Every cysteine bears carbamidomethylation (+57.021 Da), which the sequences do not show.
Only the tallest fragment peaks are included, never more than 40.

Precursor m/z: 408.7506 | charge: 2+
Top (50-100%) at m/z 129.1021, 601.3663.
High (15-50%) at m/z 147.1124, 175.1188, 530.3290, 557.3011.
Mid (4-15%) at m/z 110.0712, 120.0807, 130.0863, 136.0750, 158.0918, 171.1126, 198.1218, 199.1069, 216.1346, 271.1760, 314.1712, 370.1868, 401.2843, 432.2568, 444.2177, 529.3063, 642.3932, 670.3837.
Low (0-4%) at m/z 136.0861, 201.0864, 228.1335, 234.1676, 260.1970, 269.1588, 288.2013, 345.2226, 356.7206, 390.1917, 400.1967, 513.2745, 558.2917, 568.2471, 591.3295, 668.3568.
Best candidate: SKAELLR - 0.99
Mods: none; Formula: C35H65N11O11; Monoisotopic mass: 815.4865 Da; Precursor mass error: +0.2 ppm; Backbone bonds with an ion: 5 of 6; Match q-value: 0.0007
Ions assigned: 158.09: y1-NH3+, 175.12: y1+, 198.12: b2-H2O+, 199.11: b2-NH3+, 201.09: internal AE, 216.13: b2+, 269.16: b3-H2O+, 271.18: y2-NH3+, 288.20: y2+, 314.17: internal AEL, 356.72: y6-NH3++, 401.28: y3+, 529.31: b5+, 530.33: y4+, 601.37: y5+, 642.39: b6+

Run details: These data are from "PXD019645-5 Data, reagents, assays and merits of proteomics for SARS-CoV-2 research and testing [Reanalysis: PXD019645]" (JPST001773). Protein cleavage by trypsin. The experiment used Orbitrap Fusion Lumos as its mass spectrometer.